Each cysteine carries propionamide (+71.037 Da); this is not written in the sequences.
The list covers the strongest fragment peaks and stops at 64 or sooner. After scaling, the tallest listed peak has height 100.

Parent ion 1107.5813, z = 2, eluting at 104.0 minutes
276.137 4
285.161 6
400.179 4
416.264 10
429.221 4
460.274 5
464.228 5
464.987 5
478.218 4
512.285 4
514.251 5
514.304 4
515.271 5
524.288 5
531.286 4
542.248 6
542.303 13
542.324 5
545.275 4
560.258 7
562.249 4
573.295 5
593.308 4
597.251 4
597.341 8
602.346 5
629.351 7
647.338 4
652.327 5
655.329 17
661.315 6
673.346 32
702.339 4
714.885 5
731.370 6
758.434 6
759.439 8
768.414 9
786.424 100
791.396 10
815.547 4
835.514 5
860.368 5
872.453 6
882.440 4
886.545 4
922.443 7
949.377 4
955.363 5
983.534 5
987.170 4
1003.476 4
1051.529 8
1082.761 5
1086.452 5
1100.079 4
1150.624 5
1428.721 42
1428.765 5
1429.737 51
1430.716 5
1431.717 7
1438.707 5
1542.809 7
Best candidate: LPVMTMIPDVDCLLWAIGR (good)
PTMs: only the fixed ones
Share of listed intensity explained: 44%
From protein: Glutathione reductase, mitochondrial (GSR, P00390)
Position in protein: 317-335
Protein's organism: Homo sapiens
Precursor neutral mass: 2213.148 Da
Peak assignments:
y4: 416.264
PVMT internal: 429.221
b5-H2O: 524.288
b5: 542.303
PVMTM internal: 560.258
y5: 602.346
b6-H2O: 655.329
b6: 673.346
a7: 758.434
b7-H2O: 768.414
b7: 786.424
y12: 1428.721

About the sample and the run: The biological material was derived from Homo sapiens. Sample conditions: material: cerebral cortex; clinical group: Alzheimer disease; extract: sarkosyl-insoluble fraction. The protease used was trypsin. Acquisition instrument: timsTOF Pro.